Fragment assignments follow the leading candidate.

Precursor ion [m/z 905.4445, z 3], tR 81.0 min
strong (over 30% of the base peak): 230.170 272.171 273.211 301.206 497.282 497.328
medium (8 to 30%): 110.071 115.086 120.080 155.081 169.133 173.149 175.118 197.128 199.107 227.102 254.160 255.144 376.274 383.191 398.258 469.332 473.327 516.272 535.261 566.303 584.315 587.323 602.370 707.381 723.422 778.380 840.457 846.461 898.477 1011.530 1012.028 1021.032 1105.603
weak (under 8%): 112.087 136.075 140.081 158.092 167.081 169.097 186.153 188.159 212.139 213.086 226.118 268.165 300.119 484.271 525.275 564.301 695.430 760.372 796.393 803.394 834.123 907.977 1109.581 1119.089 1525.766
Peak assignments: 230.170 intact tag, 301.206 b1, 497.282 y4, 272.171 y2, 497.328 b3, 273.211 a1, 723.422 b5, 175.118 y1, 469.332 a3, 383.191 int PGLD, 255.144 y2-NH3, 566.303 y5-H3PO4, 778.380 y7-H3PO4, 169.133 int PV-CO, 398.258 b2, 516.272 y9-H3PO4^2, 199.107 int PE-CO, 155.081 int PG, 227.102 int PE, 254.160 y2-H2O, 197.128 int PV, 1105.603 b9, 213.086 int PD, 112.087 immonium R-NH3, 158.092 y1-NH3, 695.430 a5, 268.165 int PGL, 226.118 int PQ
Shortlist:
* [TMT6plex]-APVPEPGLDLSLS[Phospho]PRPDS[Phospho]PQPR, probability 55%
* [TMT6plex]-APVPEPGLDLS[Phospho]LS[Phospho]PRPDSPQPR, probability 30%
* [TMT6plex]-APVPEPGLDLS[Phospho]LSPRPDS[Phospho]PQPR, probability 10%
The doubt is over which residue is modified.

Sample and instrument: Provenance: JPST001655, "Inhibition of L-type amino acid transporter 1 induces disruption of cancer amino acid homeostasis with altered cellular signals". Organism of origin: Homo sapiens. Recorded for this sample: material: biliary tract cancer cells; strain: KKU-100; time: 15 min; extract: Fe(III)-IMAC phosphopeptide enrichment. Proteins were cut into peptides with trypsin. Data acquired on Q Exactive.